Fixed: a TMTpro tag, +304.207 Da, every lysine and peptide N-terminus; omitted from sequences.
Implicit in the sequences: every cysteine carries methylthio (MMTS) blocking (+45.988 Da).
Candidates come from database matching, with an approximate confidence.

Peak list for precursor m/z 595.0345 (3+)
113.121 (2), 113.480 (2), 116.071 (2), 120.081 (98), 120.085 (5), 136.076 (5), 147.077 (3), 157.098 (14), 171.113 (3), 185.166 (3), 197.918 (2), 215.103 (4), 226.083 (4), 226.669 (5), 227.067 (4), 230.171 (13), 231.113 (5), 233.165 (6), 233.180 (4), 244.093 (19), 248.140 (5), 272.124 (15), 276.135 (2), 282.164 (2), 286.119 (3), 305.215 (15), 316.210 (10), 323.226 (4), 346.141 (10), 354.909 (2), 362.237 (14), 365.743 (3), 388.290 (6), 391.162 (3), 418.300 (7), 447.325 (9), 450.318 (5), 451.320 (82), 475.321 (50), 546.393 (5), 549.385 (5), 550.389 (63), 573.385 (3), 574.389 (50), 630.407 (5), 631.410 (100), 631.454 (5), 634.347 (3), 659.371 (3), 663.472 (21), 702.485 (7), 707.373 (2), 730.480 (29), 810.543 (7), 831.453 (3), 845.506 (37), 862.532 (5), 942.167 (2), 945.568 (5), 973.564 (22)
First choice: GLVGVDQFLVK [very high]
Mods: only the fixed ones; Molecular formula: C71[13C]14H141N15[15N]4O21; Error: -4.7 ppm; Bonds covered: 10 of 10; Source protein: Elongation factor 2 (EEF2, P13639); Position in protein: 471-481; Precursor neutral mass: 1782.082 Da; Specificity: one end was not made by the enzyme
Peak assignments:
631.410: b4
120.081: imm. F
451.320: y1
550.389: y2
574.389: b3
475.321: b2
845.506: b6
730.480: b5
973.564: b7
663.472: y3
244.093: internal-DQ
305.215: tag ion
272.124: internal-GVD
362.237: b1
157.098: internal-VG
447.325: a2
702.485: a5
810.543: y4
248.140: internal-QF-CO
945.568: a7
546.393: a3
215.103: internal-VD
391.162: internal-DQF
276.135: internal-QF

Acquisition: Material from Homo sapiens was analysed. The sample was digested using trypsin. Spectra from Orbitrap Exploris 480, fragmentation method HCD.